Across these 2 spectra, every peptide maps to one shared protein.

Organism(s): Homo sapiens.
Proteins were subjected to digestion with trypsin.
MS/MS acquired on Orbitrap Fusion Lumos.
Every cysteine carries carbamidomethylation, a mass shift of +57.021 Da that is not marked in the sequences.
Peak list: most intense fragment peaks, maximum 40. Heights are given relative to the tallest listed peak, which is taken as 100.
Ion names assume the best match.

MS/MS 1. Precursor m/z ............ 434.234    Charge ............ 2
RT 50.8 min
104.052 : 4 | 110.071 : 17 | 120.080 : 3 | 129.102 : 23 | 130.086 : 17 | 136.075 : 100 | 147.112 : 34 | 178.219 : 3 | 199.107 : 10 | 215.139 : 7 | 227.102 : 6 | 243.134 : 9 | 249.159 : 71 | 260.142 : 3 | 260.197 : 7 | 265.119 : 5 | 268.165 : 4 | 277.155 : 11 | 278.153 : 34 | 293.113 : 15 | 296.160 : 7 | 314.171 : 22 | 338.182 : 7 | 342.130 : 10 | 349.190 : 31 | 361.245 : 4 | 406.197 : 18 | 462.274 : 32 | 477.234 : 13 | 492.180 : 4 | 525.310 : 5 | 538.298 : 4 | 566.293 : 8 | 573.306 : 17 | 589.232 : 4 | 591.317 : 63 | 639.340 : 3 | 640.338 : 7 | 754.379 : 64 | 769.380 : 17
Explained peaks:
y1 +K	147.11
y2 +M	278.15
y3 +A	349.19
y4 +L	462.27
y5 +E	591.32
y5++	296.16
y6 +Y	754.38
b2 +LY	277.16
b3 +E	406.20
y1-H2O	129.10
y1-NH3	130.09
y2-H2O	260.14
y5-H2O	573.31
a2	249.16
int(EL-CO)	215.14
int(EL)	243.13
int(YE-CO)	265.12
int(YE)	293.11
int(ELA)	314.17
int(YELA)	477.23
Imm-M	104.05
Imm-Y	136.08
Ranking: {"LYELAMK": "99%"}

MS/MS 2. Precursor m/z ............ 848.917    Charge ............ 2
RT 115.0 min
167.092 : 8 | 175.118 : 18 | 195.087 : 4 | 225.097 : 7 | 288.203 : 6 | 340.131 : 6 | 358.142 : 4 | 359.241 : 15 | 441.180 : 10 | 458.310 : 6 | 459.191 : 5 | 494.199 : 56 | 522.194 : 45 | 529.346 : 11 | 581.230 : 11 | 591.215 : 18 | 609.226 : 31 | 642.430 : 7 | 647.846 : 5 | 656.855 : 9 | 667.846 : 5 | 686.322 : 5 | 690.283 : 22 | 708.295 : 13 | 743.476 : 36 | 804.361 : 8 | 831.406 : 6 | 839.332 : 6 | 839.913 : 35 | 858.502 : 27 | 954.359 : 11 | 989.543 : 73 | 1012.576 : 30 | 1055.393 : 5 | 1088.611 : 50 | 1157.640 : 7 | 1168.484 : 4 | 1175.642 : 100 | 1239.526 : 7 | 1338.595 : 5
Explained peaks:
y1 +R	175.12
y2 +L	288.20
y3 +A	359.24
y4 +V	458.31
y5 +A	529.35
y6 +L	642.43
y7 +T	743.48
y8 +D	858.50
y9 +M	989.54
y10 +V	1088.61
y11 +S	1175.64
y12++ +H	656.86
b5	522.19
b6 +S	609.23
b7 +V	708.30
b8 +M	839.33
b9 +D	954.36
b11 +TL	1168.48
b12 +A	1239.53
b13 +V	1338.60
y11-H2O	1157.64
y12-H2O++	647.85
b6-H2O	591.22
b7-H2O	690.28
a5	494.20
a6	581.23
precursor-H2O++	839.91
int(GH-CO)	167.09
int(GH)	195.09
int(HS)	225.10
Ranking: {"(-17.03)-QSEGHSVMDTLAVALR": "99%"}

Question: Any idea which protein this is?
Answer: Rab effector MyRIP (MYRIP, Q8NFW9).

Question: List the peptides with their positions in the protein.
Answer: QSEGHSVMDTLAVALR (181-196), LYELAMK (587-593).

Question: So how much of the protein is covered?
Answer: Out of 859 residues, 23; that is 3%.